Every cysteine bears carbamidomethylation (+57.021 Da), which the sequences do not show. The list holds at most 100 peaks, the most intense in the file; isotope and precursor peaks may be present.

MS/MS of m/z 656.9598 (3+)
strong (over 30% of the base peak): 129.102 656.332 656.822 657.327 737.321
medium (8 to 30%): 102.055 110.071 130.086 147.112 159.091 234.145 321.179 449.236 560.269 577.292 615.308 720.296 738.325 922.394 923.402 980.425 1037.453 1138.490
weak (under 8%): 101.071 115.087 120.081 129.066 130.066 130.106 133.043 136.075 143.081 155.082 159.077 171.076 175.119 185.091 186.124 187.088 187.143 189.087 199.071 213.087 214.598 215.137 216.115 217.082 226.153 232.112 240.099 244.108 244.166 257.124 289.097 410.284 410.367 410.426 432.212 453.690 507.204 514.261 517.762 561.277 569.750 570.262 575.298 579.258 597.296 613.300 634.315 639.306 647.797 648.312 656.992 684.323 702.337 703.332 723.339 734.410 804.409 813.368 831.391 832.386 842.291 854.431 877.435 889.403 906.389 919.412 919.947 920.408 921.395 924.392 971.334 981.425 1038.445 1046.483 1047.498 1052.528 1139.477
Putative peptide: AGKGEATSETGGWCQQSSK
Estimated probability: 0.99
Other contenders: nothing close
Mods: only the fixed ones | Chemical formula: C79H125N25O32S | Mass error: -3.4 ppm | Share of listed intensity explained: 47% | Backbone bonds with an ion: 14 of 18 | Source protein: Uncharacterized protein (DPMN_107829, A0A9D4K7L8) | Position in protein: 62-80 | Neutral mass: 1967.858 Da | Order not shown by the fragments: A1-G2, K3-A6
Assignments: 101.07 (a2); 102.06 (E immonium); 120.08 (b3-H2O++); 129.07 (b2); 129.10 (y1-H2O); 130.09 (y1-NH3); 130.11 (y1-H2O M+1); 133.04 (C(cam) immonium); 147.11 (y1); 159.08 (int. TG); 159.09 (W immonium); 171.08 (int. TS-H2O); 186.12 (int. GK); 189.09 (int. TS); 199.07 (int. SE-H2O); 216.12 (y4-H2O++); 217.08 (int. SE); 234.15 (y2); 244.11 (int. GW); 257.12 (int. QQ); 289.10 (int. CQ); 321.18 (y3); 432.21 (y4-NH3); 449.24 (y4); 453.69 (y7-NH3++); 514.26 (b6); 560.27 (y5-NH3); 561.28 (y5-NH3 M+1); 569.75 (y10++); 577.29 (y5); 597.30 (b7-H2O); 615.31 (b7); 684.32 (b8-H2O); 702.34 (b8); 720.30 (y6-NH3); 737.32 (y6); 738.33 (y6 M+1); 813.37 (b9-H2O); 831.39 (b9); 906.39 (y7-NH3); 923.40 (y7); 980.43 (y8); 981.43 (y8 M+1); 1037.45 (y9); 1046.48 (b12); 1138.49 (y10)

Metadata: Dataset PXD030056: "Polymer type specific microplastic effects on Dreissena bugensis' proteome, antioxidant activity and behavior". Organism of origin: Dreissena rostriformis bugensis. Experimental condition: material: digestive gland. Peptides were generated by digestion with trypsin. MS/MS acquired on Q Exactive HF-X.